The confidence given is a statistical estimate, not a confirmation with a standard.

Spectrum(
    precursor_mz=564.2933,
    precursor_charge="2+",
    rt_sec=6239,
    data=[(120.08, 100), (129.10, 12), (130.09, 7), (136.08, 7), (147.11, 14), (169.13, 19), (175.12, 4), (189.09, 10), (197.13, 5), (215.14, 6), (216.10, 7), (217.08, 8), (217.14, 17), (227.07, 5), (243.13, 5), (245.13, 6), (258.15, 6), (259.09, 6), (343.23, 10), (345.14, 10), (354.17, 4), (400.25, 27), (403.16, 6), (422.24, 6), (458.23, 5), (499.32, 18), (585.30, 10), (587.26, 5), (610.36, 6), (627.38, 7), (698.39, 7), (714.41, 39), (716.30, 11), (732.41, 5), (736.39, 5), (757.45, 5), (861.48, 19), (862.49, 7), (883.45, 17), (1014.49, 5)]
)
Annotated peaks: 147.11: y1 | 736.39: y6 | 883.45: y7 | 1014.49: y8 | 245.13: b2 | 129.10: y1-H2O | 130.09: y1-NH3 | 217.14: a2 | 120.08: Imm-F
Sequence: IMFVDEVFK
ID confidence: very high
Molecular formula: C54H82N10O14S
Monoisotopic mass: 1126.5733 Da
Error: -1.1 ppm
Backbone bonds with an ion: 4 of 8
Observed mass: 1126.572 Da
Probably co-isolated: SEQLEELFSQVGPVK [z=3] - 217.08: b2 | 343.23: y3 | 345.14: b3 | 400.25: y4 | 499.32: y5 | 587.26: b5 | 627.38: y6 | 714.41: y7 | 716.30: b6 | 861.48: y8

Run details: Sample organism: Cricetulus griseus. The sample: strain: CHO-K1 (monoclonal antibody producing); material: cells; medium: SFM-II; treatment: temperature shift to 31 °C. The protein sample was treated with trypsin for digestion. For these measurements the instrument was Orbitrap Eclipse and fragmentation was done by HCD.